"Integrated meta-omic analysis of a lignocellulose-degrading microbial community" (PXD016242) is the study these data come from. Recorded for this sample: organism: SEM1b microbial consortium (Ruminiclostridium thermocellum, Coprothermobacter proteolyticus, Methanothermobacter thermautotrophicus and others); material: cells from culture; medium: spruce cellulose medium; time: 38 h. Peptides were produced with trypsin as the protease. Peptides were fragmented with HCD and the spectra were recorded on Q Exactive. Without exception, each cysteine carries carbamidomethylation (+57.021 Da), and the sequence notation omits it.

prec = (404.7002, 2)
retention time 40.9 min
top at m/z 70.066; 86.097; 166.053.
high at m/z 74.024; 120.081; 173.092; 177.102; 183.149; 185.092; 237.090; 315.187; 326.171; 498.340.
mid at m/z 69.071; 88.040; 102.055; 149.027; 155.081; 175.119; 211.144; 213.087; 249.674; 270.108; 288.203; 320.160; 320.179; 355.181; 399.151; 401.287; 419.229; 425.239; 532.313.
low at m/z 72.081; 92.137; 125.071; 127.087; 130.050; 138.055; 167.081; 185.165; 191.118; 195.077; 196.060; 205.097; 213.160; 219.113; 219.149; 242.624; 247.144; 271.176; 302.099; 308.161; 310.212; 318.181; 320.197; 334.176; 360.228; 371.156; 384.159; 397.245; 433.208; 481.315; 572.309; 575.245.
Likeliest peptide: DPIVFAM(+15.99)
How sure: 98%
Modified residues: oxidation on M7
Chemical formula: C37H57N7O11S
Theoretical neutral mass: 807.3837 Da
Intensity explained: 69%
Backbone bonds with an ion: 5 of 6
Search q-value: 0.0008
Source protein: NAD-dependent malic enzyme (Cst_c27250, L7VN81)
Taxon: Thermoclostridium stercorarium
Measured neutral mass: 807.386 Da
Termini: one end was not made by the enzyme
Residues whose order the peaks leave open: D1-P2
Marked peaks:
mz,ion
86.097,immonium L/I
70.066,immonium P
166.053,y1
120.081,immonium F
173.092,y2-CH4SO
185.092,a2
326.171,b3
183.149,internal PI-CO
237.090,y2
211.144,internal PI
320.160,y3-CH4SO
213.087,b2
532.313,y5-CH4SO
425.239,b4
419.229,y4-CH4SO
88.040,a1
102.055,y1-CH4SO
247.144,internal VF
310.212,internal PIV
572.309,b5
213.160,internal IV
72.081,immonium V
308.161,b3-H2O
219.149,internal VF-CO
384.159,y3
185.165,internal IV-CO
397.245,a4
191.118,internal FA-CO
195.077,b2-H2O
360.228,internal IVF
318.181,internal VFA
219.113,internal FA